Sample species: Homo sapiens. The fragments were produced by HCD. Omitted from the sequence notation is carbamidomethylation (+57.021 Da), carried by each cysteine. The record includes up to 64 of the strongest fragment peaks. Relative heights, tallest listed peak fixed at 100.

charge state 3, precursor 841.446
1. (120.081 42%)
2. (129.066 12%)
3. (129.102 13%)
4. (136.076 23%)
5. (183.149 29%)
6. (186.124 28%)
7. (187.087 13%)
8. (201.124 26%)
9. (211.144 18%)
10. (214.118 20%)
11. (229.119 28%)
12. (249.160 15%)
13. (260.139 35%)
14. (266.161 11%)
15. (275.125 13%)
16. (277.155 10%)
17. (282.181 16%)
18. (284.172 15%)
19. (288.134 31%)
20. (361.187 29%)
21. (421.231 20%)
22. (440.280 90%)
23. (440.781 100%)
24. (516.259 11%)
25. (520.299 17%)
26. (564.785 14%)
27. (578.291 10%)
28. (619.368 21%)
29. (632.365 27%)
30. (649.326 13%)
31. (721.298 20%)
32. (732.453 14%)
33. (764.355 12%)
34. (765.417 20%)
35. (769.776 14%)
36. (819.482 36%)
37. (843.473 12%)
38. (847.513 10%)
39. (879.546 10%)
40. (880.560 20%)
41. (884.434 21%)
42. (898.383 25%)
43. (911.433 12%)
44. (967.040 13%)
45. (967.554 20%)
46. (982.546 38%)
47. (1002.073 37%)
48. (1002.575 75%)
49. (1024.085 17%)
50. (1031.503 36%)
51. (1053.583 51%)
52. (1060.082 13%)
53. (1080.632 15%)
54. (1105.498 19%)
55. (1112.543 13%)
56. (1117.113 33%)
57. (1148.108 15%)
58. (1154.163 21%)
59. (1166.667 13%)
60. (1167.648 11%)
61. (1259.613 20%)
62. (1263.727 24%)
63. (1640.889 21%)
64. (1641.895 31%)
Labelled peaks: 284.172 is y2 +HK | 421.231 is y3 +H | 520.299 is y4 +V | 619.368 is y5 +V | 732.453 is y6 +I | 819.482 is y7 +S | 982.546 is y8 +Y | 1053.583 is y9 +A | 1166.667 is y10 +I | 1263.727 is y11 +P | 632.365 is y11(2+) | 229.119 is b2 +VE | 1112.543 is b10 | 1259.613 is b11 +F | 129.102 is y1-H2O | 266.161 is y2-H2O | 765.417 is b7-H2O | 201.124 is a2 | 282.181 is int PIA | 120.081 is immonium F | 136.076 is immonium Y
Sequence: VEPLSKEEAEFPIAYSIVVHHK (prob. 0.99)
Chemical formula: C117H180N28O34 | Explained intensity: 32% | From protein: Beta-1,3-galactosyl-O-glycosyl-glycoprotein beta-1,6-N-acetylglucosaminyltransferase (GCNT1, Q02742) | Position in protein: 111-132 | Measured neutral mass: 2521.316 Da | Order not fixed by the main ion series: V1-E2, P3-E10, H21-K22